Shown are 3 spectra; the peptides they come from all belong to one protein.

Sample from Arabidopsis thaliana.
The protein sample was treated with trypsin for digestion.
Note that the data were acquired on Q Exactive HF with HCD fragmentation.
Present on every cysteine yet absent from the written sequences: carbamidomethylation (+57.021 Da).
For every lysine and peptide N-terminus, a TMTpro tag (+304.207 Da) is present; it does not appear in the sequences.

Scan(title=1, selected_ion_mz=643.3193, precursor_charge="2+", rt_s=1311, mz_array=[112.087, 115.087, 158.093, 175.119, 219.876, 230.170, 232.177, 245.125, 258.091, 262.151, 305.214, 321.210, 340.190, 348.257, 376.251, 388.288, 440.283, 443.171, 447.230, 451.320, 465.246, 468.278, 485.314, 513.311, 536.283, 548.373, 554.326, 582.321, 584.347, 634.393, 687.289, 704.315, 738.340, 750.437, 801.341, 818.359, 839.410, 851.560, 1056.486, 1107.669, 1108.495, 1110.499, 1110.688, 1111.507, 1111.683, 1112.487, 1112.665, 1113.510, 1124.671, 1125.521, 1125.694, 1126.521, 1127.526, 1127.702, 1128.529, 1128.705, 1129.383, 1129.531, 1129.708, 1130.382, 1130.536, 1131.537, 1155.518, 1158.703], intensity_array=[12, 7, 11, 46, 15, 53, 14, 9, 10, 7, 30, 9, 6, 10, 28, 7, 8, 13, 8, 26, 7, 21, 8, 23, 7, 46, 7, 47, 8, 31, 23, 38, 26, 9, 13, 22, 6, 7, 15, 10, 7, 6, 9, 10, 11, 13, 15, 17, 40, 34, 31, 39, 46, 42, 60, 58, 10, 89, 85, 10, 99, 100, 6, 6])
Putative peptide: YNPCGQSR (very high, 99%)
Fragment assignments: b2 (582.321), y1 (175.119), y6 (704.315), cleaved tag (305.214), y6-NH3 (687.289), y7 (818.359), b1 (468.278), imm. R-NH3 (112.087), y1-NH3 (158.093), b7 (1111.507), y2-NH3 (245.125), a1 (440.283), y4 (447.230), a2 (554.326), y2 (262.151), b4 (839.410)

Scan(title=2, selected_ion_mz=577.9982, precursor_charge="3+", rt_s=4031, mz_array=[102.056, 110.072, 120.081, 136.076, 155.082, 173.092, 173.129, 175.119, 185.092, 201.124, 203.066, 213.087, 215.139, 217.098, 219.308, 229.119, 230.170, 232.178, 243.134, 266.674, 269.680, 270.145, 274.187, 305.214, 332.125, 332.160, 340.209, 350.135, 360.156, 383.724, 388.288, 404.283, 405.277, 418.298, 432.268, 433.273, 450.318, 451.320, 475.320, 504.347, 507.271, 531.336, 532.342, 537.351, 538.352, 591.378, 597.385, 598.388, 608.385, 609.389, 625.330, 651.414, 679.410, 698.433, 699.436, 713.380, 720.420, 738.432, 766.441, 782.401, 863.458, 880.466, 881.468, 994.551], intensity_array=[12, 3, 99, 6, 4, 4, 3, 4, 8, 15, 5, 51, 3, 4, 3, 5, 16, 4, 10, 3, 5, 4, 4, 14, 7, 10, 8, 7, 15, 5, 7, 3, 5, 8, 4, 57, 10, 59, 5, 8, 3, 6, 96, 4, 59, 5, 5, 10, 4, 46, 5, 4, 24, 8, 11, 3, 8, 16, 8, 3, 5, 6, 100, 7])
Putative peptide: QVFSDLEASK (very high, 99%)
Fragment assignments: b5 (881.468), imm. F (120.081), b2 (532.342), y2 (538.352), y1 (451.320), b1 (433.273), y3 (609.389), b3 (679.410), y4 (738.432), int. DL-CO (201.124), cleaved tag (305.214), imm. E (102.056), int. LE (243.134), y4-H2O (720.420), a2 (504.347), b4 (766.441), int. FSD-H2O (332.125), int. FSD (350.135), b6 (994.551), y2++ (269.680), int. DL (229.119), y3-H2O (591.378), int. SD (203.066), a1 (405.277), b5-H2O (863.458), a3 (651.414), int. LE-CO (215.139)

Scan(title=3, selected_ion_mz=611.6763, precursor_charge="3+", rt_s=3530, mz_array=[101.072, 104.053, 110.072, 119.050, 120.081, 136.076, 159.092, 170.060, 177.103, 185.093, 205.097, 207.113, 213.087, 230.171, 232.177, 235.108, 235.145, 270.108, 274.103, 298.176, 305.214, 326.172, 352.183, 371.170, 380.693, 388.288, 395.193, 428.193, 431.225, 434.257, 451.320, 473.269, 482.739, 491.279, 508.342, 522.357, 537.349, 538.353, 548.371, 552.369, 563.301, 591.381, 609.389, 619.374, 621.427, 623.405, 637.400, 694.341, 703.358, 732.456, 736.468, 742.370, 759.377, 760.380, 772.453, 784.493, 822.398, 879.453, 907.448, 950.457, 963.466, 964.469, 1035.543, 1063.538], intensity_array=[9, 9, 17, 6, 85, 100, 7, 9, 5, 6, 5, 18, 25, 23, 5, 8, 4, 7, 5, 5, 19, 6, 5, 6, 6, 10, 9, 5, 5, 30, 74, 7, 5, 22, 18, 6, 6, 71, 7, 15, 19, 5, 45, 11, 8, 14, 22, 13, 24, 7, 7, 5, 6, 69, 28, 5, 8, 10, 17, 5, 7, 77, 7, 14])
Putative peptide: EEMQQVYLGK (very high, 99%)
Fragment assignments: imm. Y (136.076), y1 (451.320), b1 (434.257), b2 (563.301), cleaved tag (305.214), y2 (508.342), b3 (694.341), imm. M (104.053), imm. Q (101.072), b4 (822.398), y3 (621.427), b5 (950.457), y4 (784.493)

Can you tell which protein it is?
AMP deaminase (AMPD, O80452).

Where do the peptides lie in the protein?
YNPCGQSR (467-474), QVFSDLEASK (497-506), EEMQQVYLGK (821-830).

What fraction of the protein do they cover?
They cover 3% of the protein, 28 of its 839 residues.